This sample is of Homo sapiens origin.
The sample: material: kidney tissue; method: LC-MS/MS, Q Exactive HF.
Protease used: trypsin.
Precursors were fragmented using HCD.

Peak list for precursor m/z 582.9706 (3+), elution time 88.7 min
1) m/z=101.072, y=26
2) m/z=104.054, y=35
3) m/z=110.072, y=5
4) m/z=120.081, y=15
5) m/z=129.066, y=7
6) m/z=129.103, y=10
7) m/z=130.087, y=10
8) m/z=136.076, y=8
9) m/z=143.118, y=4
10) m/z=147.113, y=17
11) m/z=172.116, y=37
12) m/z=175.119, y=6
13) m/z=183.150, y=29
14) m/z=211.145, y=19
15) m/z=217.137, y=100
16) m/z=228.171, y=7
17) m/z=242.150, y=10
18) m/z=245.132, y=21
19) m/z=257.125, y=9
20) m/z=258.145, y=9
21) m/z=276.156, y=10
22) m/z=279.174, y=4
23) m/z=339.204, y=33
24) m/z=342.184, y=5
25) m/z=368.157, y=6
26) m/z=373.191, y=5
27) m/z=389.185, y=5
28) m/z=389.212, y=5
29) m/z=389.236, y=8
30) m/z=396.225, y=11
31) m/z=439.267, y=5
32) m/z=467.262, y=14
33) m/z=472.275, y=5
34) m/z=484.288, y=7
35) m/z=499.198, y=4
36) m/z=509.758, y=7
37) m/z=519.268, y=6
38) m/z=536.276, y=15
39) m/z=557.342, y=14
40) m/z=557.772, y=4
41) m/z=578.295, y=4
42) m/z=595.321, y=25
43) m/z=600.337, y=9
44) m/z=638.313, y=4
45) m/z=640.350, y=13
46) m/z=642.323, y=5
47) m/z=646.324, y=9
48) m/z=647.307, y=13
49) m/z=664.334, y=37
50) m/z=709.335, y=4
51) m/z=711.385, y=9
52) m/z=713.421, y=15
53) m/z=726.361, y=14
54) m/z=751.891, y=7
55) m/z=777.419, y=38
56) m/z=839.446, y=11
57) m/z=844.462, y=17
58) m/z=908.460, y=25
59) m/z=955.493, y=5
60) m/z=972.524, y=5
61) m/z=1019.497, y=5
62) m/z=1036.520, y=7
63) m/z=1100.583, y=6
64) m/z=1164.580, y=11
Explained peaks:
101.072: Q immonium
104.054: M immonium
129.066: internal GA
129.103: y1-H2O
130.087: y1-NH3
147.113: y1
183.150: internal LP-CO
211.145: internal LP
217.137: a2
242.150: internal LQ
245.132: b2
257.125: internal QGA
258.145: y2-H2O
276.156: y2
339.204: internal PLQ
342.184: b3
373.191: internal QML
389.185: internal LQM[+15.9949]
389.212: y6 2+
389.236: y3
396.225: internal PLQG
467.262: internal PLQGA
472.275: y4-CH4SO
509.758: y8-H2O 2+
536.276: y4
595.321: internal PLQGAQ
600.337: y5-CH4SO
638.313: y11-NH3 2+
640.350: b6
646.324: y5-H2O
647.307: y5-NH3
664.334: y5
711.385: b7
713.421: y6-CH4SO
751.891: y13 2+
777.419: y6
839.446: b8
844.462: y7-CH4SO
908.460: y7
972.524: y8-CH4SO
1019.497: y8-NH3
1036.520: y8
1100.583: y10-CH4SO
1164.580: y10
Assignment: MLPLQGAQMLQM[+15.9949]LEK (prob. 0.99)
Modified residues: oxidation on M12
Chemical formula: C75H131N19O22S3
Theoretical neutral mass: 1745.8878 Da
From protein: Glycine N-acyltransferase (GLYAT, Q6IB77)
Residues: 2-16
Species: Homo sapiens
Precursor neutral mass: 1745.890 Da
Order not fixed by the main ion series: M1-L2, L4-Q5